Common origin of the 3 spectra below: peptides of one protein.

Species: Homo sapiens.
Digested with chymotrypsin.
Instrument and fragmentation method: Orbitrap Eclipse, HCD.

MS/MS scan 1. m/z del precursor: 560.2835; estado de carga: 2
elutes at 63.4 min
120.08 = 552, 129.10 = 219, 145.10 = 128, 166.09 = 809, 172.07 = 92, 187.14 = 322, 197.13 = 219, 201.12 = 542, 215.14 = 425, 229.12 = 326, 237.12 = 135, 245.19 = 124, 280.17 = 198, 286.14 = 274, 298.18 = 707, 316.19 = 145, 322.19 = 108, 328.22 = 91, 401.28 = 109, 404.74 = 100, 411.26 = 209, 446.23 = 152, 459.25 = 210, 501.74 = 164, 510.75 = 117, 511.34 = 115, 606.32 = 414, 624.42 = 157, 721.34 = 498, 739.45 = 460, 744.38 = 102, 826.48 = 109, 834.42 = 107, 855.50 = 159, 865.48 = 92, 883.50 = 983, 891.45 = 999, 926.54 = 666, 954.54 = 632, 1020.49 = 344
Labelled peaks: 166.09: y1 | 322.19: y2 | 459.25: y3 | 606.32: y4 | 721.34: y5 | 834.42: y6 | 891.45: y7 | 446.23: y7 2+ | 1020.49: y8 | 510.75: y8 2+ | 229.12: b2 | 286.14: b3 | 501.74: y8-H2O 2+ | 201.12: a2 | 120.08: immonium F
Proposed sequence: VEGLDFHRF (high)

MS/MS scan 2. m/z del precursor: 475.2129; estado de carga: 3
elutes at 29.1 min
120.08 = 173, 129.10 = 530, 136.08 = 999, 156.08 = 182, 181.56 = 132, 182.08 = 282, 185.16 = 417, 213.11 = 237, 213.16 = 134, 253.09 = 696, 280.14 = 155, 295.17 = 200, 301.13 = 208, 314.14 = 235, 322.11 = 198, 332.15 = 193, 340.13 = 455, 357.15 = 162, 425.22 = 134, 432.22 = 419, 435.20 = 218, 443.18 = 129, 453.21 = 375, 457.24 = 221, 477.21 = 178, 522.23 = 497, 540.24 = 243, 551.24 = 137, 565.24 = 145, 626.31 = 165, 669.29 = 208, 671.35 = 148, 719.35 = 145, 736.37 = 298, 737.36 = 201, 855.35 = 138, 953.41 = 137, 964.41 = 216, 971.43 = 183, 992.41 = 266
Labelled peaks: 295.17: y2 | 432.22: y3 | 626.31: y5 | 971.43: y8 | 253.09: b2 | 340.13: b3 | 453.21: b4 | 540.24: b5 | 669.29: b6 | 855.35: b8 | 992.41: b9 | 565.24: b10 2+ | 953.41: y8-H2O | 477.21: y8-H2O 2+ | 322.11: b3-H2O | 435.20: b4-H2O | 522.23: b5-H2O | 425.22: a4 | 964.41: a9 | 301.13: HY internal | 332.15: GHH internal | 136.08: immonium Y
Proposed sequence: HDSISEEGHHYL (high)

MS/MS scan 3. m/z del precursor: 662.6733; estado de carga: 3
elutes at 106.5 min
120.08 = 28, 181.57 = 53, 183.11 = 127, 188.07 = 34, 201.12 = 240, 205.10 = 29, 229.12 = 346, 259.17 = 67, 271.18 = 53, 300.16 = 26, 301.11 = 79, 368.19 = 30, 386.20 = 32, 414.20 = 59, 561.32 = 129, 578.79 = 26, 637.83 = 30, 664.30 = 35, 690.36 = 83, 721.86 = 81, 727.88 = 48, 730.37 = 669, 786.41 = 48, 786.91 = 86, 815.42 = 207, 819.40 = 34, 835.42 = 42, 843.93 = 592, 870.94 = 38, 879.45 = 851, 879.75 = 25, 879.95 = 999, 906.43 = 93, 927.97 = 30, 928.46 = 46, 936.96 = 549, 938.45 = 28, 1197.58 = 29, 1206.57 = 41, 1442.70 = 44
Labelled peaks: 205.10: y1 | 561.32: y4 | 690.36: y5 | 819.40: y6 | 906.43: y7 | 1206.57: y10 | 730.37: y12 2+ | 786.91: y13 2+ | 815.42: y14 2+ | 843.93: y15 2+ | 879.45: y16 2+ | 936.96: y17 2+ | 229.12: b2 | 300.16: b3 | 414.20: b5 | 1442.70: y12-NH3 | 721.86: y12-NH3 2+ | 835.42: y15-NH3 2+ | 870.94: y16-NH3 2+ | 927.97: y17-H2O 2+ | 928.46: y17-NH3 2+ | 201.12: a2 | 386.20: a5 | 301.11: DAGG internal | 879.95: y16 2+ isotope
Proposed sequence: LDAGGIPRTAQSEETRVW (high)

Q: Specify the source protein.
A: Calcium/calmodulin-dependent protein kinase type II subunit alpha (CAMK2A, Q9UQM7).

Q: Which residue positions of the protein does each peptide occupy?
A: HDSISEEGHHYL (76-87), VEGLDFHRF (389-397), LDAGGIPRTAQSEETRVW (438-455).

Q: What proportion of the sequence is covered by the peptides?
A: In residues: 39 of 478, or 8%.